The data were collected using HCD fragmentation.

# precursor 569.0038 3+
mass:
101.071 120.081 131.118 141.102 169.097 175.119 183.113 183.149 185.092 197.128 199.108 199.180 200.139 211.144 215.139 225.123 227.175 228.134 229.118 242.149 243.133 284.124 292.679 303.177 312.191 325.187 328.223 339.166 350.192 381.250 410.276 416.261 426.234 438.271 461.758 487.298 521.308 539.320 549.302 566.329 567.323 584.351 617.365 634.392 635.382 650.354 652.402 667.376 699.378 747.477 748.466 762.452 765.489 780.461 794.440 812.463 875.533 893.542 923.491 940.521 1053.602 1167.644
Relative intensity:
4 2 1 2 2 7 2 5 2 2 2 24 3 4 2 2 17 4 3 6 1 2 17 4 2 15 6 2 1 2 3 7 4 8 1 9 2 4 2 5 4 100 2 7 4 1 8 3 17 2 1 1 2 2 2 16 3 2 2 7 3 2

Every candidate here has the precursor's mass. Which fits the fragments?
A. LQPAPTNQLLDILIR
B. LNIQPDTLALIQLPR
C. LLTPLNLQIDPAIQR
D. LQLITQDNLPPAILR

Answer: C
How many b and y ions does each candidate match? 2 for A, 3 for B, 17 for C and 4 for D.

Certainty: 0.99
Assigned peaks: 584.35: y5, 199.18: a2, 292.68: y5^2, 699.38: y6, 227.18: b2, 812.46: y7, 325.19: int PLN, 487.30: y4, 438.27: int PLNL, 652.40: b6, 940.52: y8, 634.39: b6-H2O, 416.26: y3, 175.12: y1, 242.15: int LQ, 328.22: b3, 566.33: int PLNLQ, 183.15: int PL-CO, 426.23: int TPLN, 211.14: int PL, 101.07: imm Q, 303.18: y2, 567.32: y5-NH3, 228.13: int LN, 200.14: int LN-CO, 229.12: int ID, 1053.60: y9, 875.53: b8-H2O, 1167.64: y10, 747.48: b7-H2O, 169.10: int PA, 215.14: int LT, 141.10: int PA-CO, 765.49: b7, 923.49: y8-NH3, 199.11: int TP, 197.13: int LT-H2O, 893.54: b8, 312.19: int LTP, 284.12: int DPA, 461.76: y8-H2O^2, 748.47: b7-NH3, 350.19: y6^2